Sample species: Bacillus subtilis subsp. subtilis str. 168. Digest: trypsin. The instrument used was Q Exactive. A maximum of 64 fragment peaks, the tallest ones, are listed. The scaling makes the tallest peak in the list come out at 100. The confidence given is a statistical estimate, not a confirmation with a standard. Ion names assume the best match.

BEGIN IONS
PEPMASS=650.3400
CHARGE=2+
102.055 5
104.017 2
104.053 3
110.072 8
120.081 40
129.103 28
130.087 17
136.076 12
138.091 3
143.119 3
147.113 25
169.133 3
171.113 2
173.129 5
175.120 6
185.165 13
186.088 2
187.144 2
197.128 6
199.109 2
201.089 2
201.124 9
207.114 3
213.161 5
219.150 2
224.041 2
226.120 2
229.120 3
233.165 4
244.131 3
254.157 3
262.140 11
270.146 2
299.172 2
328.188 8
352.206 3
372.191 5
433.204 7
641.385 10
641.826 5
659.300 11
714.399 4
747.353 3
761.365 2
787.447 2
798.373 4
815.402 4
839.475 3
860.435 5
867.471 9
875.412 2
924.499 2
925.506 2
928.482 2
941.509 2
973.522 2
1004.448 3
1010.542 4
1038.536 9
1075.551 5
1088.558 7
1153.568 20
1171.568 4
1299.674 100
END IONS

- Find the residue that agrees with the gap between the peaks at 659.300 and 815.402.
  Measured gap 156.102 versus residue mass 156.101: a match to arginine (R).

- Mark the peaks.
  y1 +K	147.113
y2 +D	262.140
y4 +GN	433.204
y6 +PE	659.300
y7 +R	815.402
y8 +I	928.482
y9 +F	1075.551
b3 +(pyro)-QLF	372.191
b7	867.471
b8 +G	924.499
b9 +N	1038.536
b10 +D	1153.568
y1-H2O	129.103
y1-NH3	130.087
y2-H2O	244.131
y7-NH3	798.373
b2-H2O	207.114
a2	197.128
a7	839.475
a9	1010.542
precursor-NH3²⁺	641.826
precursor	1299.674
immonium E	102.055
immonium F	120.081
b8 13C	925.506

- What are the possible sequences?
  (pyro)-QLFIRPEGNDK (prob. 99%)